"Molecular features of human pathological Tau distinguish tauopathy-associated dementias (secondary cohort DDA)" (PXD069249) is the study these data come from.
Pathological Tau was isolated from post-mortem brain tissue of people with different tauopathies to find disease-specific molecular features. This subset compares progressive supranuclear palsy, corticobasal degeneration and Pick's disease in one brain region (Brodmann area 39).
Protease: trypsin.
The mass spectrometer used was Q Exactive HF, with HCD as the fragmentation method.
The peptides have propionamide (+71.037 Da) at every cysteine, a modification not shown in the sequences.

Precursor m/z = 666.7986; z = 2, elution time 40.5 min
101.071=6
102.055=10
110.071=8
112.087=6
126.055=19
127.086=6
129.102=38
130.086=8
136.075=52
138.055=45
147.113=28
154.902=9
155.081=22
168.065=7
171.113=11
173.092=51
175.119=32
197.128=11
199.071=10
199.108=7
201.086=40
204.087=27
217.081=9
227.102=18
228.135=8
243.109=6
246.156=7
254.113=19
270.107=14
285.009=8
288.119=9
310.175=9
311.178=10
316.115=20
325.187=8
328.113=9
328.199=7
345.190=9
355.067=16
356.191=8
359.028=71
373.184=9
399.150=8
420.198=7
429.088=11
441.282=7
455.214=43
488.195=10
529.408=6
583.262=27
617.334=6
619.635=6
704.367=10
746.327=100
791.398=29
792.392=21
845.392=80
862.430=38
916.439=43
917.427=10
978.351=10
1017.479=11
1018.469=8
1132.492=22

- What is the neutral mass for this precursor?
  It comes to 1331.583 Da, via (m/z − 1.00728) × 2.

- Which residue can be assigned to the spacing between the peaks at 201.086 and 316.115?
  Between the peaks lies a gap of 115.029, matching aspartate (D), for which the residue mass is 115.027.

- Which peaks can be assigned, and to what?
  102.055 -> E immonium, 112.087 -> R-NH3 immonium, 136.075 -> Y immonium, 173.092 -> a2, 175.119 -> y1, 199.071 -> DT-H2O internal, 201.086 -> b2, 217.081 -> DT internal, 246.156 -> y2, 288.119 -> a3, 316.115 -> b3, 399.150 -> b4-H2O, 420.198 -> y3, 488.195 -> b5, 583.262 -> y4, 746.327 -> y5, 845.392 -> y6, 916.439 -> y7, 1017.479 -> y8, 1132.492 -> y9

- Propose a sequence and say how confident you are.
  AEDTAVYYCAR
Confidence: 99%
Looks chimeric with: LGAGGLASSAATAQR, charge 2, m/z 665.86; its peaks: 171.113 -> b2, 356.191 -> b5, 617.334 -> y6, 704.367 -> y7, 791.398 -> y8, 862.430 -> y9